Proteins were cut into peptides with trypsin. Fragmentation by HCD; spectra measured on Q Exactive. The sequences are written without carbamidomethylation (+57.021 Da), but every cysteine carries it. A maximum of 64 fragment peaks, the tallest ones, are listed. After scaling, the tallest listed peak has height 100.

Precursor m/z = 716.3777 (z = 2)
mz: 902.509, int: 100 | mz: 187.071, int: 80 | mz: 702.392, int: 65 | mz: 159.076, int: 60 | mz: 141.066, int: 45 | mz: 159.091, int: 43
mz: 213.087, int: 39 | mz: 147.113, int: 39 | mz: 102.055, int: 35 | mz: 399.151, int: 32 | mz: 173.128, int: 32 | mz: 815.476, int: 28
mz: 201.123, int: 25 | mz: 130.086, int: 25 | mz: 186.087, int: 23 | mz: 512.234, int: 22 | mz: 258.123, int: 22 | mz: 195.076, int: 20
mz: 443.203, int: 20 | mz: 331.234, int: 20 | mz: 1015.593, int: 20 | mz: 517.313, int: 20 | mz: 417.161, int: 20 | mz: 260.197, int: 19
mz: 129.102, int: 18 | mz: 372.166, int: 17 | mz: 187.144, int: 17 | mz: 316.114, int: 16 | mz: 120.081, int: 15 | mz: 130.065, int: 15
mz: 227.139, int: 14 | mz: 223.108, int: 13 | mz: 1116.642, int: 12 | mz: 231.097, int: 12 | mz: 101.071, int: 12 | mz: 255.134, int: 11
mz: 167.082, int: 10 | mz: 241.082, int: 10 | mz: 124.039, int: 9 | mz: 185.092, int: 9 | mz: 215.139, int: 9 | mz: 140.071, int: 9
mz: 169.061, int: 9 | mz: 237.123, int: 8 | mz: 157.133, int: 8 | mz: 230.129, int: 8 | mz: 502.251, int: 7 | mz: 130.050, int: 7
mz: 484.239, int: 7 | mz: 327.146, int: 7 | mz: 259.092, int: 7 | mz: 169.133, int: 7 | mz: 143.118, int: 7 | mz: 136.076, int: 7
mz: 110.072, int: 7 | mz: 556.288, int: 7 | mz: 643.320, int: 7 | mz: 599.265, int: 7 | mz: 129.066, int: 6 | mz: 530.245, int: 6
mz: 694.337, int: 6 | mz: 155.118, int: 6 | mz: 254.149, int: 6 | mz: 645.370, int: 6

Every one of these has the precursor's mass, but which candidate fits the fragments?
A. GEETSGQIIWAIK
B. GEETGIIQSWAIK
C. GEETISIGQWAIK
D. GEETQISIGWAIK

Candidate C. Matching the b and y ions to the spectrum gives 9 for A, 9 for B, 14 for C and 9 for D.

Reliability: very strong
Fragment ions: 101.07 [Q immonium]; 102.06 [E immonium]; 129.10 [y1-18]; 130.09 [y1-17]; 147.11 [y1]; 159.08 [a2]; 159.09 [W immonium]; 169.06 [b2-18]; 173.13 [int. IS-28]; 186.09 [int. GQ]; 187.07 [b2]; 187.14 [int. TI-28]; 201.12 [int. IS]; 213.09 [int. ET-18]; 215.14 [int. TI]; 230.13 [int. WA-28]; 231.10 [int. ET]; 241.08 [int. EE-18]; 258.12 [int. WA]; 259.09 [int. EE]; 260.20 [y2]; 316.11 [b3]; 331.23 [y3]; 372.17 [int. GQW]; 399.15 [b4-18]; 417.16 [b4]; 443.20 [int. GQWA]; 502.25 [a5]; 512.23 [b5-18]; 517.31 [y4]; 530.25 [b5]; 599.27 [b6-18]; 645.37 [y5]; 702.39 [y6]; 815.48 [y7]; 902.51 [y8]; 1015.59 [y9]; 1116.64 [y10]